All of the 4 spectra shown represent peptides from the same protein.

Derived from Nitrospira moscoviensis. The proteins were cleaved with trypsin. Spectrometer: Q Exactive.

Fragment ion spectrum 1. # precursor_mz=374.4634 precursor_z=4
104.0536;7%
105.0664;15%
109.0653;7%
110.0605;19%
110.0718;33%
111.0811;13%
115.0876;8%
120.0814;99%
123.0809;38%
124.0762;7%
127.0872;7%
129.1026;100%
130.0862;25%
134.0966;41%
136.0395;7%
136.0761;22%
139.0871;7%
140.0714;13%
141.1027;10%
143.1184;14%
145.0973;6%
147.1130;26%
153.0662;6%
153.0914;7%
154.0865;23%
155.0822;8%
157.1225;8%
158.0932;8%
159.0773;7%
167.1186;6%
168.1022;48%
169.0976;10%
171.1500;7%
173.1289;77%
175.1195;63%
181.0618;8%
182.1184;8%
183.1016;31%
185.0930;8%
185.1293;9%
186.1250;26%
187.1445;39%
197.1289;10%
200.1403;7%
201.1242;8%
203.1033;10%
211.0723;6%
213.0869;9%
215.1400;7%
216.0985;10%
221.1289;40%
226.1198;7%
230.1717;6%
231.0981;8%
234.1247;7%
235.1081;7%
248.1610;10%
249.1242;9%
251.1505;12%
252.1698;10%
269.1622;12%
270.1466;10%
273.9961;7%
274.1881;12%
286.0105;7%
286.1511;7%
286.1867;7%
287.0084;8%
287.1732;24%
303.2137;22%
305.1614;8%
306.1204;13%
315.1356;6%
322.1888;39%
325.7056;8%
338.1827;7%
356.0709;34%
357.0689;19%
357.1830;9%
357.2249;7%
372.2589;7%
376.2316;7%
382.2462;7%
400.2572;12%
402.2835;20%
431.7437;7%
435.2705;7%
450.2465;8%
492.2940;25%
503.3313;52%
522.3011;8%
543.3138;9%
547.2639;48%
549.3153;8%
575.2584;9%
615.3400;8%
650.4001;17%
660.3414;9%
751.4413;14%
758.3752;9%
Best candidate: KGTLNTETFTVRK, probability 99%
Peak annotations:
- imm. F, 120.08
- y1-H2O, 129.10
- y1-NH3, 130.09
- y1, 147.11
- b2-NH3, 169.10
- b2, 186.13
- y6+++, 251.15
- y4++, 252.17
- b3-H2O, 269.16
- b3-NH3, 270.15
- y2-NH3, 286.19
- b3, 287.17
- y2, 303.21
- y5++, 325.71
- internal-TVR, 357.22
- a4, 372.26
- y6++, 376.23
- b4-H2O, 382.25
- b4, 400.26
- y3, 402.28
- y7-H2O++, 431.74
- b12+++, 450.25
- y4, 503.33
- b6, 615.34
- y5, 650.40
- y6, 751.44

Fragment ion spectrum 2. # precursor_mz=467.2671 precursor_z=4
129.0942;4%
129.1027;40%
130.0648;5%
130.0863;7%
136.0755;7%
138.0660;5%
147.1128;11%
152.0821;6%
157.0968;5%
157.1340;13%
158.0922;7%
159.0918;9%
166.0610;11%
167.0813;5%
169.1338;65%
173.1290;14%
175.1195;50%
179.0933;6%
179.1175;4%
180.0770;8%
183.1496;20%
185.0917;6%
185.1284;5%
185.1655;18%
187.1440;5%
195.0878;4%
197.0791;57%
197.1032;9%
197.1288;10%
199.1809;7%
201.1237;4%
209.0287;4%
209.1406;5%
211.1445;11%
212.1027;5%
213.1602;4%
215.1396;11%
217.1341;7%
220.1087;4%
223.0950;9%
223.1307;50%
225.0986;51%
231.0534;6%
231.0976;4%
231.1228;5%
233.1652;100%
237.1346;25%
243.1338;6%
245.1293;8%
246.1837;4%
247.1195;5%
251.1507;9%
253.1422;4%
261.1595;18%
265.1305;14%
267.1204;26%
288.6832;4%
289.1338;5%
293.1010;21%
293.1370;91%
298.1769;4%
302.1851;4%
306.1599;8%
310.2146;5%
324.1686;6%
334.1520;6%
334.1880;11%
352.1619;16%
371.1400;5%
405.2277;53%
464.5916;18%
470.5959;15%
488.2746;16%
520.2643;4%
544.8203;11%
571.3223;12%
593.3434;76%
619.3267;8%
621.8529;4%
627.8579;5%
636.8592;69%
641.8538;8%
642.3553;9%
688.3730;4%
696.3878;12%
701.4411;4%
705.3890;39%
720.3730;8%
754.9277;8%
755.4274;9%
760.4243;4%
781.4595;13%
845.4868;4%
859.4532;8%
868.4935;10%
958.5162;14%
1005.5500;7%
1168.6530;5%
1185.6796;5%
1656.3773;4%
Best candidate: IFPVHSPIVTRVDVMR, probability 99%
Peak annotations:
- y1-NH3, 158.09
- y1, 175.12
- a2, 233.17
- b2, 261.16
- y2-NH3, 289.13
- internal-SPI, 298.18
- y2, 306.16
- internal-PIV, 310.21
- internal-VHS, 324.17
- internal-PVH, 334.19
- y3, 405.23
- y12+++, 470.60
- y8++, 488.27
- y9++, 544.82
- y10++, 593.34
- y5, 619.33
- y11-H2O++, 627.86
- y11++, 636.86
- y12-H2O++, 696.39
- y12++, 705.39
- y13++, 754.93
- y13++ isotope, 755.43
- y7-NH3, 859.45
- y8-NH3, 958.52
- y10-NH3, 1168.65
- y10, 1185.68

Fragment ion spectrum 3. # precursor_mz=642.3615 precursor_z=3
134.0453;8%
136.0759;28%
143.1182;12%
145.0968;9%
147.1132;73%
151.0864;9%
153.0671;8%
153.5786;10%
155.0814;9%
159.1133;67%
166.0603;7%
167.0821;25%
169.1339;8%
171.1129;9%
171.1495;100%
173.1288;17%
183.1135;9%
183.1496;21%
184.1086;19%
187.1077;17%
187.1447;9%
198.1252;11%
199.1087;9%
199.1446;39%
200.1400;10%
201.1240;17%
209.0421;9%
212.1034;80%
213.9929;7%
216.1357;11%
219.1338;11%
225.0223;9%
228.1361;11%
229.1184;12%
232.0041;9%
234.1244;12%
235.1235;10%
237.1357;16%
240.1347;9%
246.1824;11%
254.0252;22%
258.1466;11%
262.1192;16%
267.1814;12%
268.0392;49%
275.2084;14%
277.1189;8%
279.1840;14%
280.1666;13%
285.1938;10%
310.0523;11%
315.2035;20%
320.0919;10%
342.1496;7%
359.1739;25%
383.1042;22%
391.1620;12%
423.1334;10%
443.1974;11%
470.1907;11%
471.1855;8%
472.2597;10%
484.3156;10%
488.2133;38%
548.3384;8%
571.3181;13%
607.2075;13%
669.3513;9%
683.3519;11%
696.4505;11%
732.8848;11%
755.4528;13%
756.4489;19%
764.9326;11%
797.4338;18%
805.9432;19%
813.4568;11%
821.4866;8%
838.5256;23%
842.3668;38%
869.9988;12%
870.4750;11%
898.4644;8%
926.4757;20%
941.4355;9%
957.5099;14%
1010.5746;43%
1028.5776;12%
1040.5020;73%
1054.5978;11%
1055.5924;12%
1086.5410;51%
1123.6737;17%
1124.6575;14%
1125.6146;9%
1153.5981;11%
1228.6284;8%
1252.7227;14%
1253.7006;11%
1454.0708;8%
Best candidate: KSVPNFEIGDTVRVHVK, probability 99%
Peak annotations:
- y1, 147.11
- b2-H2O, 198.13
- b2-NH3, 199.11
- b2, 216.14
- y2, 246.18
- b3, 315.20
- y14-NH3++, 797.43
- y14++, 805.94
- y7-NH3, 821.49
- y7, 838.53
- b8-NH3, 898.46
- y9, 1010.57
- y10, 1123.67
- y11, 1252.72

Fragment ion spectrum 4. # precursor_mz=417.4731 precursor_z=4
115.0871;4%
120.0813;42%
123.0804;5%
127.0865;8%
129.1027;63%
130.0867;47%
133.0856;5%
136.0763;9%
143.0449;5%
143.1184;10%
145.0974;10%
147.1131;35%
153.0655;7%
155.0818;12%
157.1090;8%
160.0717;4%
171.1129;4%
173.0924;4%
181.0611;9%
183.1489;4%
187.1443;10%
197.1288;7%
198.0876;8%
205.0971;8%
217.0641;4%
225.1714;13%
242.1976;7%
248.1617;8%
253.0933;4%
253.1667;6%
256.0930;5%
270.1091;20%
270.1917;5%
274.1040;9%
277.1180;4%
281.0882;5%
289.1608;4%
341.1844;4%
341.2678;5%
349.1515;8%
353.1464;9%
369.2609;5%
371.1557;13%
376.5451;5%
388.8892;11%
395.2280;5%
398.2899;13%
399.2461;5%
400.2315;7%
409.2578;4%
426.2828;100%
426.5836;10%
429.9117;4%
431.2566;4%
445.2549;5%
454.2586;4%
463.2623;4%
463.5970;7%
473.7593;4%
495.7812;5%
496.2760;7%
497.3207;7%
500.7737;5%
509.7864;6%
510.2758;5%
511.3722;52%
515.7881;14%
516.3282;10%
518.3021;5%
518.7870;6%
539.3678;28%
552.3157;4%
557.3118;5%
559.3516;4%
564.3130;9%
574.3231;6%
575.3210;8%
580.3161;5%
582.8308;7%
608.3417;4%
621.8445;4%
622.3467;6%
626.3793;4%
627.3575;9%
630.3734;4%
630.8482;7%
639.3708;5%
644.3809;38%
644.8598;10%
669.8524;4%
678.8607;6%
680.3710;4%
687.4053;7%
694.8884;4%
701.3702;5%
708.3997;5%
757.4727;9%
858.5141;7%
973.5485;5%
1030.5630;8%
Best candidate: M[+15.9949]NQLERIQRSFTK, probability 95%
Peak annotations:
- imm. F, 120.08
- y1-H2O, 129.10
- y1-NH3, 130.09
- y1, 147.11
- b2-CH4SO, 198.09
- y2, 248.16
- y9+++, 388.89
- y3, 395.23
- y10+++, 426.58
- y7-H2O++, 431.26
- y8++, 518.30
- y9-NH3++, 574.32
- y9++, 582.83
- y10-H2O++, 630.37
- y10++, 639.37
- y11-NH3++, 694.89
Apparently also in the isolation window: RIVGLPGDTIQVRNK (4+, m/z 417.25): b2 270.19, b3 369.26, b4 426.28, y4 516.33, b5 539.37, y5 644.38, y6 757.47, y7 858.51, y8 973.55, y9 1030.56

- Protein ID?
  Large ribosomal subunit protein bL19 (rplS, A0A0K2GG95).

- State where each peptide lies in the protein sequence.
  MNQLERIQRSFTK (1-13), KSVPNFEIGDTVRVHVK (14-30), KGTLNTETFTVRK (50-62), IFPVHSPIVTRVDVMR (72-87).

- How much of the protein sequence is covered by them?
  Together they cover 59 out of 134 residues (44%).